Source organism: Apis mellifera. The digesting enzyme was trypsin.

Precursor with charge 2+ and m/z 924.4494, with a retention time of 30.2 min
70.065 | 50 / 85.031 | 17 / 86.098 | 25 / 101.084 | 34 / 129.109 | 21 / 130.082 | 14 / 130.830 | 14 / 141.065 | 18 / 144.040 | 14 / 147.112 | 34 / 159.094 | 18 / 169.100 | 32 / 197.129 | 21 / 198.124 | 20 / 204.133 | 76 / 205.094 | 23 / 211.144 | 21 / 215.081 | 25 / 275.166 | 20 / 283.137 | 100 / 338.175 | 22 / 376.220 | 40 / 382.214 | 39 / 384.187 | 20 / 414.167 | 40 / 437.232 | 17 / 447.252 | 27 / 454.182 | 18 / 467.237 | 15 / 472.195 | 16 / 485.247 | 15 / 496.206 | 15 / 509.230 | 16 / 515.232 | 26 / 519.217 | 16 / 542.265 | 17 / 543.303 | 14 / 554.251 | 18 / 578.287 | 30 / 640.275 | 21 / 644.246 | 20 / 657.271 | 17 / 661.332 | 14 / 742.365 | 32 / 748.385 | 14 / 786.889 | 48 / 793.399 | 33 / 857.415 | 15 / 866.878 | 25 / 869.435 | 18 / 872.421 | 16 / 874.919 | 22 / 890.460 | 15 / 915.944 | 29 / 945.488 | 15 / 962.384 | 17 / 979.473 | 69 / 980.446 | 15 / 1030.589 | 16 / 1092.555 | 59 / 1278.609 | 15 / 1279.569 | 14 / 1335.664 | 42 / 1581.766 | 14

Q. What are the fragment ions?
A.
y1 +K: 147.112
y2 +G: 204.133
y3 +A: 275.166
y4 +T: 376.220
y5 +A: 447.252
y6 +M: 578.287
y8 +NT: 793.399
y9 +W: 979.473
y10 +L: 1092.555
y11 +W: 1278.609
y12 +G: 1335.664
y16++: 874.919
b2 +VP: 197.129
b4 +AN: 382.214
b8: 869.435
y1-NH3: 130.082
y7-H2O: 661.332
b5-NH3: 496.206
p-NH3++: 915.944
int PA: 169.100
int PAN: 283.137
imm(P): 70.065
imm(L/I): 86.098
imm(W): 159.094

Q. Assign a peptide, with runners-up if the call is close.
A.
#1 VPANMGWLWNTMATAGK | 99%

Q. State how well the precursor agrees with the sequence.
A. With a calculated m/z of 924.4502, the error comes to -0.9 ppm.

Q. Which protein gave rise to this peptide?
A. Uncharacterized protein LOC107964493 (LOC107964493, A0A7M7IG91), residues 787 to 803.

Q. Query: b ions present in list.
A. b2, b4 and b8.